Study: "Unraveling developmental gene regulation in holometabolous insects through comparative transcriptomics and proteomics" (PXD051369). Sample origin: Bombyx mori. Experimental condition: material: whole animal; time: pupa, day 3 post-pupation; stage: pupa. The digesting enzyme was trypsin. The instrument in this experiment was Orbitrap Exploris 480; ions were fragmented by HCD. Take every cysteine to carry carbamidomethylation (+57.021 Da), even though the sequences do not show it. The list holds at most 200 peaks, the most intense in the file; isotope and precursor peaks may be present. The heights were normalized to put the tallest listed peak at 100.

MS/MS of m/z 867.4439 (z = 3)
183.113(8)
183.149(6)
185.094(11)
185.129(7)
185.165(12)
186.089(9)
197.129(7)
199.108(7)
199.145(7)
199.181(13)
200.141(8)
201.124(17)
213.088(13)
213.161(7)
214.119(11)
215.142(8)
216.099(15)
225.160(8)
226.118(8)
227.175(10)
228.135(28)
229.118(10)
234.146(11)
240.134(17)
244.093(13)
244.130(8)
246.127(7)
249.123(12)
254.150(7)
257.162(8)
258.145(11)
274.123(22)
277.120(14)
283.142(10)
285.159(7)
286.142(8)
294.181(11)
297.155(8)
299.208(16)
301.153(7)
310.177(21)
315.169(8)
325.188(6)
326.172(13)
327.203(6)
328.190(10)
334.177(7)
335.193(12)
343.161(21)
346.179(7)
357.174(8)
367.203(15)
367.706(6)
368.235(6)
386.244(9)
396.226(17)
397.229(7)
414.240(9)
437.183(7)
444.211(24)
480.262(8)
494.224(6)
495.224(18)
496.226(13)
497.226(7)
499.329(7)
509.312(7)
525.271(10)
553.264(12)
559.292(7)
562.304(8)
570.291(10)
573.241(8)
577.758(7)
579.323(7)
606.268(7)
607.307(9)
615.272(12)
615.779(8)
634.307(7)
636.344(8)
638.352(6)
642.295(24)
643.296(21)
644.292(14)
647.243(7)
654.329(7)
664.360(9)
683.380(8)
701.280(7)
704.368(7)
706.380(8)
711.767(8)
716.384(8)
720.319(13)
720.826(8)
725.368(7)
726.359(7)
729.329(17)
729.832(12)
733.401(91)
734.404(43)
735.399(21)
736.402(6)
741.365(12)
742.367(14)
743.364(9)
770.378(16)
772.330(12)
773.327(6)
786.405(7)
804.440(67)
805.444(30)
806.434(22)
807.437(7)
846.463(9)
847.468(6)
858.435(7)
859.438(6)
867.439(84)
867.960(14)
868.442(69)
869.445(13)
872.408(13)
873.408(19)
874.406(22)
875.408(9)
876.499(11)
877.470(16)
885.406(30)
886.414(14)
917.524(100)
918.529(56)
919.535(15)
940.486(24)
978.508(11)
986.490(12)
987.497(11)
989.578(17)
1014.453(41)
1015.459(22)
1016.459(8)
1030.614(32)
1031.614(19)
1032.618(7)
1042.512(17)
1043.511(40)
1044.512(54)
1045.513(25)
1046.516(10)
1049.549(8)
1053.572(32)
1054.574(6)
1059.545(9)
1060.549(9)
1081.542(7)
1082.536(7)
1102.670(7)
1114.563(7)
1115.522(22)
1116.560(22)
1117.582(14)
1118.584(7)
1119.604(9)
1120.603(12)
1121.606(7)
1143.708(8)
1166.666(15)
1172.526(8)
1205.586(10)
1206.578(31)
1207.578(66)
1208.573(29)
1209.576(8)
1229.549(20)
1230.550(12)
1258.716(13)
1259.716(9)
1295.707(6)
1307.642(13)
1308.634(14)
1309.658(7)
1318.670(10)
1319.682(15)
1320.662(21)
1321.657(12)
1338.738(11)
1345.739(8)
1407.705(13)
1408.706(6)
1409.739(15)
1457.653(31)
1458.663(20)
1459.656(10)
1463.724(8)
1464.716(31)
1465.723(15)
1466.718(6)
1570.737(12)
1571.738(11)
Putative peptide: DQARDDALETGGLDLIIAPGVAFSR, probability 90%
Mods: none; Error: -5.5 ppm; Bond coverage: 16 of 24; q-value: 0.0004; From protein: 5-formyltetrahydrofolate cyclo-ligase (A0A8R2M4S6); Location: 114-138; Protein's organism: Bombyx mori; Residues whose order the peaks leave open: D1-Q2, A3-D6, T10-G11, A22-R25
Labelled peaks: 216.099 (a2), 226.118 (int APG), 228.135 (int GGL), 244.093 (b2), 254.150 (int PGV), 286.142 (int GLD), 325.188 (int APGV), 343.161 (int GGLD), 367.203 (y7²⁺), 367.706 (y7²⁺ 13C), 480.262 (y4), 559.292 (int PGVAFS), 562.304 (y5-NH3), 577.758 (b11-H2O²⁺), 579.323 (y5), 606.268 (b12-H2O²⁺), 615.272 (b12²⁺), 615.779 (b12²⁺ 13C), 636.344 (y6), 701.280 (b6), 716.384 (y7-NH3), 720.319 (b14-H2O²⁺), 720.826 (b14-H2O²⁺ 13C), 729.329 (b14²⁺), 729.832 (b14²⁺ 13C), 733.401 (y7), 734.404 (y7 13C), 772.330 (b7), 773.327 (b7 13C), 804.440 (y8), 805.444 (y8 13C), 885.406 (b8), 886.414 (b8 13C), 917.524 (y9), 918.529 (y9 13C), 919.535 (y9 13C2), 1014.453 (b9), 1015.459 (b9 13C), 1016.459 (b9 13C2), 1030.614 (y10), 1031.614 (y10 13C), 1032.618 (y10 13C2), 1172.526 (b11), 1229.549 (b12), 1230.550 (b12 13C), 1258.716 (y12), 1259.716 (y12 13C), 1457.653 (b14), 1458.663 (b14 13C), 1459.656 (b14 13C2), 1570.737 (b15), 1571.738 (b15 13C)